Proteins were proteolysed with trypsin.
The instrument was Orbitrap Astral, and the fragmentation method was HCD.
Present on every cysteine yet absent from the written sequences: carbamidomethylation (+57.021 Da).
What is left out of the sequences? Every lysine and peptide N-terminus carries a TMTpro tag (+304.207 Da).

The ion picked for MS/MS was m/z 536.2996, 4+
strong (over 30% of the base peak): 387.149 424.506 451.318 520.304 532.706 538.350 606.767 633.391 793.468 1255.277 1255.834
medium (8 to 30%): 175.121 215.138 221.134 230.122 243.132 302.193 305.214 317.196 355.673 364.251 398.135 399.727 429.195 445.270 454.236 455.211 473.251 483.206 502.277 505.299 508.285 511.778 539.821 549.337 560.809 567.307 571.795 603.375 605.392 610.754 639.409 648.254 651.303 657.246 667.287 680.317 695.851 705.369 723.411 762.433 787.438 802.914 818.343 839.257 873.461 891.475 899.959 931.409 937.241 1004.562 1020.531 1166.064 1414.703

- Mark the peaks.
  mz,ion
451.318,y_1
538.350,y_2
639.409,y_3
505.299,y_6^2+
520.304,b_3
633.391,b_4
762.433,b_5
891.475,b_6
1004.562,b_7
560.809,y_7-H2O^2+
445.270,b_2-H2O
873.461,b_6-H2O
364.251,a_1
605.392,a_4
387.149,int(EQE)
305.214,intact tag

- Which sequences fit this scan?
  SAGLEEIEQELTSK, probability 0.99

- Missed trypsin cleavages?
  Missed sites: 0.

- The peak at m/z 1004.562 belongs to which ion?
  At m/z 1004.562 the ion is b_7, which denotes the first 7 residues (SAGLEEI), charge 1+.

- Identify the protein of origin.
  BCAS3 microtubule associated cell migration factor (BCAS3, Q9H6U6), residues 461 to 474.